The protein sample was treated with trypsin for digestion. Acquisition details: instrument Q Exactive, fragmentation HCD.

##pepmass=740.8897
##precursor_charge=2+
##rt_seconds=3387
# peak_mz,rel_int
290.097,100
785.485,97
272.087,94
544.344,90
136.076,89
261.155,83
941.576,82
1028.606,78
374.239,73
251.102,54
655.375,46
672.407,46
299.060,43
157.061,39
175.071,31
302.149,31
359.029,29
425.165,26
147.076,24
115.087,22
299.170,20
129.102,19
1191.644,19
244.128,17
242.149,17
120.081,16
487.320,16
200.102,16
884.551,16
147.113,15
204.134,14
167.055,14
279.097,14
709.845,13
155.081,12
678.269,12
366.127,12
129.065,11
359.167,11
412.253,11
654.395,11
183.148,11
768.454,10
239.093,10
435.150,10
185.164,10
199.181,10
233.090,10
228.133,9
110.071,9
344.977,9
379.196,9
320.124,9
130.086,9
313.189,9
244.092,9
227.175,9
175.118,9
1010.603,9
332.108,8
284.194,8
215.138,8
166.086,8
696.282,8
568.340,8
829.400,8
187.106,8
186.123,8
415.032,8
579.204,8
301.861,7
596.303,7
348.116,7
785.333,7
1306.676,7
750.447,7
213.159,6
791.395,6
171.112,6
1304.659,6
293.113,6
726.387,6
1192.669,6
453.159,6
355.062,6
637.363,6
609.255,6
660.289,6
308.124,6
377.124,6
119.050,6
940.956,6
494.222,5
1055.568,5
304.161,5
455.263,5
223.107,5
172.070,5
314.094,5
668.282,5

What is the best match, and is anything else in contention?
SSDYSGVIQGLLGGK
Estimated confidence: 0.99

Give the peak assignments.
y1-H2O = 129.102; y1-NH3 = 130.086; Y immonium = 136.076; a2 = 147.076; y1 = 147.113; b2-H2O = 157.061; int(GL) = 171.112; b2 = 175.071; int(VI-CO) = 185.164; y2-H2O = 186.123; y2-NH3 = 187.106; int(LL-CO) = 199.181; y2 = 204.134; int(VI) = 213.159; int(YS-CO) = 223.107; int(LL) = 227.175; int(LGG) = 228.133; int(YS-H2O) = 233.090; int(IQ) = 242.149; y3-NH3 = 244.128; int(YS) = 251.102; y3 = 261.155; b3-H2O = 272.087; int(DY) = 279.097; int(GLL) = 284.194; b3 = 290.097; int(IQG) = 299.170; int(YSG) = 308.124; int(SDY-H2O) = 348.116; int(SDY) = 366.127; y4 = 374.239; int(IQGL) = 412.253; a4 = 425.165; b4-H2O = 435.150; b4 = 453.159; y5 = 487.320; y6 = 544.344; b6-H2O = 579.204; y7-NH3 = 655.375; a7 = 668.282; y7 = 672.407; b7-H2O = 678.269; b7 = 696.282; y8-NH3 = 768.454; y8 = 785.485; y9 = 884.551; y10 = 941.576; y11-H2O = 1010.603; y11 = 1028.606